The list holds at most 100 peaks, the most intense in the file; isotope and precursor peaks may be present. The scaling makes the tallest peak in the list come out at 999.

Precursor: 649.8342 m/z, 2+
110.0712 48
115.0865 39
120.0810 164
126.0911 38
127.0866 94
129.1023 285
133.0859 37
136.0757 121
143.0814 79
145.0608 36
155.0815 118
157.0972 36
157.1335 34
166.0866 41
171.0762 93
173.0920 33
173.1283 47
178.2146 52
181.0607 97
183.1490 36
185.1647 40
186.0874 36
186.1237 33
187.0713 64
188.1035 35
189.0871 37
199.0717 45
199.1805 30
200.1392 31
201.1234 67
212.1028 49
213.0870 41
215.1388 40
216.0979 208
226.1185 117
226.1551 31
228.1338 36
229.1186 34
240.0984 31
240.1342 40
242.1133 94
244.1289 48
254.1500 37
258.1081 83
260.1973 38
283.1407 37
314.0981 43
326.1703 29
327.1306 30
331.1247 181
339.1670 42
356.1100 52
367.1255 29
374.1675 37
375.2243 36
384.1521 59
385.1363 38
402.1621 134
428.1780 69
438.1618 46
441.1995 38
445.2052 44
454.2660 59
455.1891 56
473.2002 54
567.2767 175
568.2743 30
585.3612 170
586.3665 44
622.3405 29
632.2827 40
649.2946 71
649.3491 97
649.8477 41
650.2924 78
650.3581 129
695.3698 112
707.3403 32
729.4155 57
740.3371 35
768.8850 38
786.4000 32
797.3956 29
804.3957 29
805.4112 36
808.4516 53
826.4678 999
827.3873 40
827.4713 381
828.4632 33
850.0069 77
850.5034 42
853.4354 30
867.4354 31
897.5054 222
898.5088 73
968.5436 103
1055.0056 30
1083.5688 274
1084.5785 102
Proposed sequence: SQDAAPGSPLDKL (prob. 99%)
Modified residues: none
Molecular formula: C55H91N15O21
Error: +1.9 ppm
Intensity explained: 60%
Bond coverage: 8 of 12
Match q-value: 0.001
Protein: Hydroxymethylglutaryl-CoA synthase, mitochondrial (HMGCS2, P54868)
Location: 426-438
Organism: Homo sapiens
Precursor neutral mass: 1297.654 Da
Order taken from the database: S1-Q2, G7-S8, P9-L10, K12-L13
Annotation: 115.0865 is AA-CO internal, 127.0866 is PG-CO internal, 143.0814 is AA internal, 145.0608 is GS internal, 155.0815 is PG internal, 187.0713 is DA internal, 188.1035 is a2, 199.0717 is b2-NH3, 201.1234 is LD-CO internal, 216.0979 is b2, 226.1185 is APG internal, 229.1186 is LD internal, 240.1342 is AAP internal, 242.1133 is PGS internal, 244.1289 is DK internal, 258.1081 is DAA internal, 260.1973 is y2, 314.0981 is b3-NH3, 326.1703 is PLD internal, 331.1247 is b3, 339.1670 is PGSP internal, 374.1675 is a4, 375.2243 is y3, 384.1521 is b4-H2O, 385.1363 is b4-NH3, 402.1621 is b4, 445.2052 is a5, 454.2660 is PLDK internal, 455.1891 is b5-H2O, 473.2002 is b5, 567.2767 is PGSPLD internal, 585.3612 is y5, 586.3665 is y5 M+1, 729.4155 is y7, 808.4516 is y8-H2O, 826.4678 is y8, 827.4713 is y8 M+1, 897.5054 is y9, 898.5088 is y9 M+1, 968.5436 is y10, 1083.5688 is y11, 1084.5785 is y11 M+1

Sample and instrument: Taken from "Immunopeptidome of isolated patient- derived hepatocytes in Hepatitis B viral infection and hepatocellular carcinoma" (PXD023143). The sample was obtained from Homo sapiens. Conditions of this sample: extract: HLA-I bound peptides (immunoprecipitation). Sample preparation did not include digestion with a protease. Which instrument and fragmentation? Orbitrap Fusion Lumos and HCD.